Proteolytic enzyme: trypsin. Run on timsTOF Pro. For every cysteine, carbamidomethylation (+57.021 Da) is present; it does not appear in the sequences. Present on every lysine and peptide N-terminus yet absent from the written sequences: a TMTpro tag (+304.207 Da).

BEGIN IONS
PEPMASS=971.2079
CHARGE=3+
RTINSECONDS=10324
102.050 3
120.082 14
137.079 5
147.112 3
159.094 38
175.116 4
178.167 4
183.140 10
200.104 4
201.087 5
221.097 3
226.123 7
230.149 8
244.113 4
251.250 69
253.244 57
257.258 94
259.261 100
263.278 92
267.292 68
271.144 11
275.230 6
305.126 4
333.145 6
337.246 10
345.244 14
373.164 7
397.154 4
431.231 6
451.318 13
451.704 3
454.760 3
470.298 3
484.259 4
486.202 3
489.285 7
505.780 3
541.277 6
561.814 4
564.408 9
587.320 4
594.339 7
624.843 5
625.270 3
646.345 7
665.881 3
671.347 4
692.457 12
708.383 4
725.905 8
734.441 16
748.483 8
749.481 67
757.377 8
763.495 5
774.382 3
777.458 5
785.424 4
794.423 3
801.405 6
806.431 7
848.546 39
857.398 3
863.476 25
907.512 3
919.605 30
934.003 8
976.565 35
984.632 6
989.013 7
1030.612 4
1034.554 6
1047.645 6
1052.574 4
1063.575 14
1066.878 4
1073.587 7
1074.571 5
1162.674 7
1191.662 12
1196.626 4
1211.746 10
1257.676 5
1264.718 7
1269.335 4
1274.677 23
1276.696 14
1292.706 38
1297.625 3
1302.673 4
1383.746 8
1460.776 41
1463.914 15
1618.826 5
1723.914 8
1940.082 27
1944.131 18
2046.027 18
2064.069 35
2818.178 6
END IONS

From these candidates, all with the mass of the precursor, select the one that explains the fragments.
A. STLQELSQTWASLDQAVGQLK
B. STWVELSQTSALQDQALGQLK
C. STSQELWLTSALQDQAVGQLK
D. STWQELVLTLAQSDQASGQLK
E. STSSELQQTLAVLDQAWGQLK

Candidate A: STLQELSQTWASLDQAVGQLK. Matched b and y ions by option: 15 for A, 4 for B, 10 for C, 4 for D and 4 for E.

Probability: 99%
Fragment assignments:
imm W: 159.09
y(1): 451.32
y(2): 564.41
y(3): 692.46
b(4): 734.44
y(4): 749.48
y(5): 848.55
b(5): 863.48
y(6): 919.61
b(6): 976.57
y(7)-NH3: 1030.61
y(7): 1047.65
b(7): 1063.58
y(8): 1162.67
b(8): 1191.66
b(9)-H2O: 1274.68
b(9): 1292.71
b(10)-H2O: 1460.78
b(12)-H2O: 1618.83
b(16)-H2O: 2046.03
b(16): 2064.07